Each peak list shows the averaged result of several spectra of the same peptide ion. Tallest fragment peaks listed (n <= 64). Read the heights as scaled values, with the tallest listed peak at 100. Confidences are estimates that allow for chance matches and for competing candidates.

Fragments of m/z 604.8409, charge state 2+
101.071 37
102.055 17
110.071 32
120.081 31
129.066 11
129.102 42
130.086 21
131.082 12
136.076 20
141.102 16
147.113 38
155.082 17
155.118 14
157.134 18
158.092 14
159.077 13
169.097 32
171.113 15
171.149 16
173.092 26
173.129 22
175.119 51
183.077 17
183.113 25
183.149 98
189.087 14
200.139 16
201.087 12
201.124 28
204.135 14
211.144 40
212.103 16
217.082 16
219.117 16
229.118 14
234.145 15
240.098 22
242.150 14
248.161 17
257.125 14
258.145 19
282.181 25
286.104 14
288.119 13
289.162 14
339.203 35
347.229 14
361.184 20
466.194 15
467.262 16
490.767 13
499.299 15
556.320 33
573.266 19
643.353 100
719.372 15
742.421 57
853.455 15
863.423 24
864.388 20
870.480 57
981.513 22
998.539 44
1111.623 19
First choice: PLQQVSGPLGGR
Match probability: 99%
Modified residues: none | Chemical formula: C52H89N17O16 | Calculated monoisotopic mass: 1207.6673 Da | Bonds covered: 9 of 11 | From protein: Beta sliding clamp (dnaN, P0A988) | Residues: 13-24 | Taxon: Escherichia coli
Ions assigned:
101.071 37 imm Q
102.055 17 n/a
110.071 32 n/a
120.081 31 n/a
129.066 11 n/a
129.102 42 n/a
130.086 21 n/a
131.082 12 n/a
136.076 20 n/a
141.102 16 n/a
147.113 38 n/a
155.082 17 GP internal
155.118 14 n/a
157.134 18 n/a
158.092 14 y1-NH3
159.077 13 n/a
169.097 32 n/a
171.113 15 LG internal
171.149 16 n/a
173.092 26 n/a
173.129 22 n/a
175.119 51 y1
183.077 17 n/a
183.113 25 n/a
183.149 98 a2
189.087 14 n/a
200.139 16 n/a
201.087 12 n/a
201.124 28 n/a
204.135 14 n/a
211.144 40 b2
212.103 16 n/a
217.082 16 n/a
219.117 16 n/a
229.118 14 n/a
234.145 15 n/a
240.098 22 n/a
242.150 14 LQ internal
248.161 17 n/a
257.125 14 QQ internal
258.145 19 n/a
282.181 25 n/a
286.104 14 n/a
288.119 13 n/a
289.162 14 y3
339.203 35 b3
347.229 14 n/a
361.184 20 n/a
466.194 15 n/a
467.262 16 b4
490.767 13 y10-H2O²⁺
499.299 15 y5
556.320 33 y6
573.266 19 n/a
643.353 100 y7
719.372 15 n/a
742.421 57 y8
853.455 15 y9-NH3
863.423 24 n/a
864.388 20 n/a
870.480 57 y9
981.513 22 y10-NH3
998.539 44 y10
1111.623 19 y11

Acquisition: The sample derives from Escherichia coli. Fragmentation was carried out by HCD.